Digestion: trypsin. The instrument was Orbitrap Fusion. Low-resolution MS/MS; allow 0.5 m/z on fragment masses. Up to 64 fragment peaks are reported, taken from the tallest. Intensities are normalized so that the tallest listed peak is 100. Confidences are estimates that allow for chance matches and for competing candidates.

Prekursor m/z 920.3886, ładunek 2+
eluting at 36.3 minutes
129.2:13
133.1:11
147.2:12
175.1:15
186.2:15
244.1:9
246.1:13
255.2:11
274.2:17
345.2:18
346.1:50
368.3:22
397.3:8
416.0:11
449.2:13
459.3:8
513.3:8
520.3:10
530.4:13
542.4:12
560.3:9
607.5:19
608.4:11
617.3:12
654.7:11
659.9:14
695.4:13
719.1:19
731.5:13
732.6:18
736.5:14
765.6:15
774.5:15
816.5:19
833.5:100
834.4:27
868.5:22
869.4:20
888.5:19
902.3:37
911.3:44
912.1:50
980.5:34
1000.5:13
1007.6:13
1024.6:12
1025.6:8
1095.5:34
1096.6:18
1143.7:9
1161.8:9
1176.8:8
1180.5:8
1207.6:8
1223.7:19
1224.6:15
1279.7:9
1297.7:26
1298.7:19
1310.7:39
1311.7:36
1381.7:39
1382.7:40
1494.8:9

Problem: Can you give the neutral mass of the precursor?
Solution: 1838.763 Da, where the mass equals 2 times (m/z − 1.00728).

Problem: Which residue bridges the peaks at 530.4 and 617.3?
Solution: A residue mass of 87.0, that of serine (S), matches the observed gap of 86.9.

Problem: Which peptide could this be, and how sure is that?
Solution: GQC(cam)IASQDFPESAC(cam)NR
Reliability: 99%

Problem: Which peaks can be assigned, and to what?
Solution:
- y1, 175.1
- b2, 186.2
- b3, 346.1
- y3, 449.2
- b4, 459.3
- b5-NH3, 513.3
- y4, 520.3
- b5, 530.4
- y5, 607.5
- b6, 617.3
- y6, 736.5
- y7-NH3, 816.5
- y7, 833.5
- y7+i, 834.4
- p-H2O^2, 911.3
- y8, 980.5
- b9, 1007.6
- y9, 1095.5
- y9+i, 1096.6
- y10, 1223.7
- y10+i, 1224.6
- y11, 1310.7
- y11+i, 1311.7
- y12, 1381.7
- y12+i, 1382.7
- y13, 1494.8

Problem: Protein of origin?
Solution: Subtilisin-like protease SBT1.5 (SBT1.5, Q9LUM3), residues 161 to 176 (other genes whose proteins hold it: 2).

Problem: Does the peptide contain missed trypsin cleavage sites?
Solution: The peptide contains none.